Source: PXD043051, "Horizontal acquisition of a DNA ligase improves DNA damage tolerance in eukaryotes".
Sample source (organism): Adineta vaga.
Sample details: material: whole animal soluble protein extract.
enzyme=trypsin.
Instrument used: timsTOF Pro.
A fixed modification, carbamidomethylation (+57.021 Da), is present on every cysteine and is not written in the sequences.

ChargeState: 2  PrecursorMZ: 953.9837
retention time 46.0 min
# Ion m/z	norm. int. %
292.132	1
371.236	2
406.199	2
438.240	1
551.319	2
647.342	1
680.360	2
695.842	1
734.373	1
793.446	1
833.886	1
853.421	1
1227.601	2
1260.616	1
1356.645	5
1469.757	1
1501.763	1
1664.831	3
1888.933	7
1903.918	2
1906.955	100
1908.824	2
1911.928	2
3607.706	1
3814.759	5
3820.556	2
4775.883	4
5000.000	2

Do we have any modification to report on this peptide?
Nope.

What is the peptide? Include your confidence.
IEYLQSHENIEIYQK (0.99)

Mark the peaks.
b(3) 406.199, y(3) 438.240, y(4) 551.319, b(5) 647.342, y(5) 680.360, b(6) 734.373, y(6) 793.446, b(7)-H2O 853.421, b(10) 1227.601, y(10) 1260.616, b(11) 1356.645, y(12) 1501.763, y(13) 1664.831, parent 1906.955

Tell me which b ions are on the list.
b3, b5, b6, b10 and b11.